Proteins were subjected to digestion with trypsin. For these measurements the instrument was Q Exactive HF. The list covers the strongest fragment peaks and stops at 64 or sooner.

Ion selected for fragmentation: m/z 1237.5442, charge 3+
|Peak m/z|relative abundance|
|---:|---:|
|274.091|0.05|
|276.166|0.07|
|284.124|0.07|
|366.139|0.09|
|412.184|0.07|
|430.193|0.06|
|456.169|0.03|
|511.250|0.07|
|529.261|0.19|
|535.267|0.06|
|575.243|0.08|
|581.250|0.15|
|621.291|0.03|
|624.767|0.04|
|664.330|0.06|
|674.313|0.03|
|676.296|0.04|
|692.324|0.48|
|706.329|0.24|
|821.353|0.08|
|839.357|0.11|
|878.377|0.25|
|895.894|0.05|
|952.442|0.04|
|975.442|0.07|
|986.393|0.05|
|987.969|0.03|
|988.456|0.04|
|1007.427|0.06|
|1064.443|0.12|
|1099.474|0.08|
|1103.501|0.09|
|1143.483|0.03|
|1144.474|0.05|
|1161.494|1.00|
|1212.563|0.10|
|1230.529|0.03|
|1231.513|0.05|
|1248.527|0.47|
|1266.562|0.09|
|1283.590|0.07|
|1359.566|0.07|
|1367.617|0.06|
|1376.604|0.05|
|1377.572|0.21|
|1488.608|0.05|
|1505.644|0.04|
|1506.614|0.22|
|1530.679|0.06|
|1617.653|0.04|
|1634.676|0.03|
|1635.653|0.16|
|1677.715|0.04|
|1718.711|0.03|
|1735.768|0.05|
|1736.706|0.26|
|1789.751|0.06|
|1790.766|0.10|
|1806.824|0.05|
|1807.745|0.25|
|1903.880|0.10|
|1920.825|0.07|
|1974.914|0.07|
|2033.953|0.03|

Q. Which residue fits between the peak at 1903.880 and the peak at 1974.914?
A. The match is alanine (A): gap 71.034, residue mass 71.037.

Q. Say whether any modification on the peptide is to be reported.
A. Yes, the following: oxidation on M14, deamidation on Q21 and carbamidomethylation on C30.

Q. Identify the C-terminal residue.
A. Residue: arginine (R).

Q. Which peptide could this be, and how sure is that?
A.
* ADDKVYPGEQYTYM(ox)LLATEEQ(deam)SPGEGDGNC(cam)VTR, almost certain

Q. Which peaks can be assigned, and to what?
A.
276.17  y2
535.27  y4
706.33  y6
821.35  y7
878.38  y8
1007.43  y9
1064.44  y10
1161.49  y11
581.25  y11^2
1248.53  y12
624.77  y12^2
1377.57  y13
1506.61  y14
1635.65  y15
1736.71  y16
1807.75  y17
1920.83  y18
430.19  b4
529.26  b5
692.32  b6
975.44  b9
1103.50  b10
1266.56  b11
1367.62  b12
1530.68  b13
1677.72  b14
839.36  b14^2
895.89  b15^2
1903.88  b16
952.44  b16^2
1974.91  b17
987.97  b17^2
1143.48  y11-H2O
1144.47  y11-NH3
1230.53  y12-H2O
1231.51  y12-NH3
1359.57  y13-H2O
1488.61  y14-H2O
1617.65  y15-H2O
412.18  b4-H2O
511.25  b5-H2O
674.31  b6-H2O
664.33  a6
284.12  int(PGE)
456.17  int(PGEGD)
575.24  int(PGEQY)
676.30  int(PGEQYT)

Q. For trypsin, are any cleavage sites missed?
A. 1 missed: after K4.